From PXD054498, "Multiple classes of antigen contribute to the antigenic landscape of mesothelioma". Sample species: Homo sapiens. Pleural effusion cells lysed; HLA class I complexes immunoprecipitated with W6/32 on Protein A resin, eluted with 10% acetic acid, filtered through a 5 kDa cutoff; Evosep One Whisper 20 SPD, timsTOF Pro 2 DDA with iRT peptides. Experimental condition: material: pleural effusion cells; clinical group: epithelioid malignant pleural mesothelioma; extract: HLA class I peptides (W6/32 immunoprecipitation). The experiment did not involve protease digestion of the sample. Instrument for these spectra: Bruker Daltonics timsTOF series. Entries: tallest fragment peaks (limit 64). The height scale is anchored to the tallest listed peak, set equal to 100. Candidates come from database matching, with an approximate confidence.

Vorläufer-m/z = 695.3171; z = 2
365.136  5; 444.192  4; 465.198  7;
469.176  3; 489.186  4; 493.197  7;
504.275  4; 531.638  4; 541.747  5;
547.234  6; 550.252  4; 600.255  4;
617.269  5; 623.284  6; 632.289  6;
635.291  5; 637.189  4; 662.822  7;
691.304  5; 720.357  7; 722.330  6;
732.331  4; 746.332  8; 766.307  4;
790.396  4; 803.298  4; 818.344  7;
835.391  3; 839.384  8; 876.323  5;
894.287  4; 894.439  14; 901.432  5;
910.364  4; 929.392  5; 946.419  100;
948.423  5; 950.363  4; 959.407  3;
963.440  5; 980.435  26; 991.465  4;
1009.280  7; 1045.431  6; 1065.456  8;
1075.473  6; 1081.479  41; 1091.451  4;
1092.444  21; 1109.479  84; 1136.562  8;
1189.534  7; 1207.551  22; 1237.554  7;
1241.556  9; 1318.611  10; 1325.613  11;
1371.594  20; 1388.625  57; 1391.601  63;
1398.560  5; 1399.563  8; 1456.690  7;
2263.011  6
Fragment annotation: 444.192 y3, 465.198 b9-NH3++, 489.186 b5, 493.197 internal SNQY, 600.255 b6-NH3, 617.269 b6, 818.344 b8, 901.432 y7, 929.392 b9-NH3, 946.419 b9, 1075.473 y9, 1081.479 a10, 1091.451 b10-H2O, 1092.444 b10-NH3, 1109.479 b10, 1189.534 y10, 1318.611 y11
Assignment: AENSSKSNQYVY, probability 0.99
Modifications: none | Intensity explained: 43% | Cleavages seen: 8 of 11 | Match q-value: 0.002 | Measured neutral mass: 1388.620 Da